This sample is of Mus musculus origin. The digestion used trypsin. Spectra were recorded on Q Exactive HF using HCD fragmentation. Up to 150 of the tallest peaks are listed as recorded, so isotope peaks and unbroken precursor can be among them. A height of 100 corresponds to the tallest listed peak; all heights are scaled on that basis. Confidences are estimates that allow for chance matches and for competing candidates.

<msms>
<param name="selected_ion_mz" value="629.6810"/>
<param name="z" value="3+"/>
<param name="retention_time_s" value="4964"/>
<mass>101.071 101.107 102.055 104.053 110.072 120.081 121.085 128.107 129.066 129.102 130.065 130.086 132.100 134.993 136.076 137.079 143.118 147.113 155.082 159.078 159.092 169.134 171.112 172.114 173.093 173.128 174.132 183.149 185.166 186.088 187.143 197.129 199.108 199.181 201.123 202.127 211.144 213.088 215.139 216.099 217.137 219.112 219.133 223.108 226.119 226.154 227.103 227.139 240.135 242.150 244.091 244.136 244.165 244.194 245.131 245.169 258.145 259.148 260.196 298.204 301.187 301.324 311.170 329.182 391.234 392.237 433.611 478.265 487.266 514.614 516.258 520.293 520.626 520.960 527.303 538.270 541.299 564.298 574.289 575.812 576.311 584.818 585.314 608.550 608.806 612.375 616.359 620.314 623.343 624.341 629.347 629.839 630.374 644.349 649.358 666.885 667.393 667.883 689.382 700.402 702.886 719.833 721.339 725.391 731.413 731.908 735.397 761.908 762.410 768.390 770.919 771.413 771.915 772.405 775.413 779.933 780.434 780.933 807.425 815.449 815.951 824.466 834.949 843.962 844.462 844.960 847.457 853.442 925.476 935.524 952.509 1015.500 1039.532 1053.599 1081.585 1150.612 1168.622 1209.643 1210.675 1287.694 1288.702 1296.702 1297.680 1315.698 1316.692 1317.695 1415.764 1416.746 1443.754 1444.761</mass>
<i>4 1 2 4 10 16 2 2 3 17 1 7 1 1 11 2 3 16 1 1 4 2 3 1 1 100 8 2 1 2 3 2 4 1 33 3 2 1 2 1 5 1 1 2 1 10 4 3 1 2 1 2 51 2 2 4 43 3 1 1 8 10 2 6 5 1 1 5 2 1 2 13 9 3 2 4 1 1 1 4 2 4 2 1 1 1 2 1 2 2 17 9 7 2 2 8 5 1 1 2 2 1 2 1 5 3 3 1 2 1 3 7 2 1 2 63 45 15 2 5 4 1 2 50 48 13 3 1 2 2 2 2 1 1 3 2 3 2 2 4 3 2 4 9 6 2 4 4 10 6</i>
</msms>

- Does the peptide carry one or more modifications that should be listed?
  Negative.

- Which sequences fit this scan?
  #1 SLGAPETLQRVSGISFPK: high, 99%

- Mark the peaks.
  173.128: a2, 779.933: y14++, 244.165: y2, 843.962: y16++, 844.462: y16++ 13C, 780.434: y14++ 13C, 258.145: b3, 201.123: b2, 129.102: y1-H2O, 120.081: imm. F, 147.113: y1, 780.933: y14++ 13C2, 844.960: y16++ 13C2, 226.154: y2-H2O, 301.187: a4, 666.885: y12++, 174.132: a2 13C, 130.086: y1-NH3, 771.413: y14-NH3++, 329.182: b4, 731.413: y13++, 815.449: y15++, 391.234: y3, 478.265: y4, 227.103: int PE, 199.108: int PE-CO, 245.169: y2 13C, 815.951: y15++ 13C, 101.071: imm. Q, 202.127: b2 13C, 143.118: int LG-CO, 227.139: y2-NH3, 259.148: b3 13C, 187.143: int TL-CO, 735.397: y7, 171.112: int LG, 731.908: y13++ 13C, 129.066: int GA, 616.359: y11++, 197.129: int TL-H2O, 215.139: int TL, 834.949: y16-H2O++, 771.915: y14-NH3++ 13C, 102.055: imm. E, 242.150: int LQ, 311.170: b4-H2O, 121.085: imm. F 13C, 240.135: b3-H2O, 226.119: int GAP, 392.237: y3 13C, 725.391: int PETLQR, 101.107: imm. K

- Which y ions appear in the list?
  y1, y2, y3, y4, y7, y11, y12, y13, y14, y15 and y16.

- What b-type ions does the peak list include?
  b2, b3 and b4.

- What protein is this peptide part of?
  Threonine--tRNA ligase, mitochondrial (Tars2, Q3UQ84), residues 271 to 288.